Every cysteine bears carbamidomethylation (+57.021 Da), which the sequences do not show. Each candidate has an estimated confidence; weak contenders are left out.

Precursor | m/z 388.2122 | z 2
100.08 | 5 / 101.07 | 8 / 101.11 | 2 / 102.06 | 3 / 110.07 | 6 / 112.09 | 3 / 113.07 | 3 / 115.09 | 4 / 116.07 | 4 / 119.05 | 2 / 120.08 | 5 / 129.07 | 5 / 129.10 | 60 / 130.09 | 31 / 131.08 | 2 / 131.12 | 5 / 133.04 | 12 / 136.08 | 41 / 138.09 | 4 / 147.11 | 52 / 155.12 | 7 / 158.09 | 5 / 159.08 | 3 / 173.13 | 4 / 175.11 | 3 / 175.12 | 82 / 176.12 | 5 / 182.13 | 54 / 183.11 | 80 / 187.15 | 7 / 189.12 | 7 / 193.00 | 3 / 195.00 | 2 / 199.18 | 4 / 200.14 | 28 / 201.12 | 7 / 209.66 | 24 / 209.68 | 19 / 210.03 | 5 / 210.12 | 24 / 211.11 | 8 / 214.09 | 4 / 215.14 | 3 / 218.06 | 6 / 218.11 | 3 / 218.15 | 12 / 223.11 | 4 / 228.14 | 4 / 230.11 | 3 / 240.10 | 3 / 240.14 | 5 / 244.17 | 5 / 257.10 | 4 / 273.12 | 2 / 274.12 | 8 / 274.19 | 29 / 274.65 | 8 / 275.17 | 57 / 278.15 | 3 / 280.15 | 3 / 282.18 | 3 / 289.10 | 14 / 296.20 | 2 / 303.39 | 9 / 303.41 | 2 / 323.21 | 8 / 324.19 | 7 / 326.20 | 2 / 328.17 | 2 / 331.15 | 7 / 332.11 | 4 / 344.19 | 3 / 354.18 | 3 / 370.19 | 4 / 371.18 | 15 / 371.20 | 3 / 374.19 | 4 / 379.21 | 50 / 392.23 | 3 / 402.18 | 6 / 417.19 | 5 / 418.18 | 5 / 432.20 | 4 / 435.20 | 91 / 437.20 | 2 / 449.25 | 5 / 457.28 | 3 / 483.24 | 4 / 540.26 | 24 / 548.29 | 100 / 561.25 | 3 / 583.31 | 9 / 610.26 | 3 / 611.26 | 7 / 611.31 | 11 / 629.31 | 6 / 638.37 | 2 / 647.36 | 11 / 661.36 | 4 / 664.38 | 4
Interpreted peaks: y1 +K = 147.11, y2 +A = 218.15, y3 +G = 275.17, y4 +C = 435.20, y4 2+ = 218.11, y5 +L = 548.29, y5 2+ = 274.65, y6 +V = 647.36, b2 +QV = 228.14, b6 = 629.31, y1-H2O = 129.10, y1-NH3 = 130.09, y2-NH3 = 201.12, y4-H2O = 417.19, y4-NH3 = 418.18, b2-H2O = 210.12, b2-NH3 = 211.11, b3-H2O = 323.21, b3-NH3 = 324.19, b4-H2O = 483.24, b5-H2O = 540.26, a1 = 101.07, a2 = 200.14, p-H2O 2+ = 379.21, GA internal = 129.07, CG internal = 218.06, LC internal = 274.12, CGA internal = 289.10, LCG internal = 331.15, LCGA internal = 402.18, immonium K = 101.11, immonium C(cam) = 133.04
Plausible peptides:
  QVLCGAK | 99%
Monoisotopic mass: 774.4058 Da | Mass error: +5.2 ppm | Explained intensity: 54% | Cleavages seen: 6 of 6 | Protein match: Glycerol-3-phosphate dehydrogenase (Gpo1, Q7K569) | Species: Drosophila melanogaster | Precursor neutral mass: 774.410 Da | Order taken from the database: none

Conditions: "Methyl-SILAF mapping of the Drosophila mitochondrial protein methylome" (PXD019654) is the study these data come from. The sample was taken from Drosophila melanogaster. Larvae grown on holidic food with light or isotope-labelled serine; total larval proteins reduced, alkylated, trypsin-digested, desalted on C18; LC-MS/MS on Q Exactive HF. The protease used was trypsin. The technique used to fragment the peptides was HCD.